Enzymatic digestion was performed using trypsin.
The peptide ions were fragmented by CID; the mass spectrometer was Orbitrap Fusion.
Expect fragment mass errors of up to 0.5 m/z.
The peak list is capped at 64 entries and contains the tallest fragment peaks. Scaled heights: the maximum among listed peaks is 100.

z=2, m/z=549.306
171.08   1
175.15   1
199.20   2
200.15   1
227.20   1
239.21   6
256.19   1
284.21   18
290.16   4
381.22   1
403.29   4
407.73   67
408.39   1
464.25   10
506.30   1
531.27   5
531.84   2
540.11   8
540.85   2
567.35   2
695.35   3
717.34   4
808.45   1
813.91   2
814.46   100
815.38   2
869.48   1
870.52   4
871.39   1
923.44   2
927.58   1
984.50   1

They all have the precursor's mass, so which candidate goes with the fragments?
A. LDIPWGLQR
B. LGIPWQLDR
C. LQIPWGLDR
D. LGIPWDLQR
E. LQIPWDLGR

B, which is LGIPWQLDR. b and y ions matched: 4 for A, 17 for B, 7 for C, 13 for D and 3 for E.

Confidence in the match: confident, 99%
Peak identities:
175.15,y1
284.21,b3
290.16,y2
381.22,b4
403.29,y3
407.73,y6++
464.25,y7++
531.27,y4
567.35,b5
695.35,b6
717.34,y5
808.45,b7
814.46,y6
815.38,y6 isotope
923.44,b8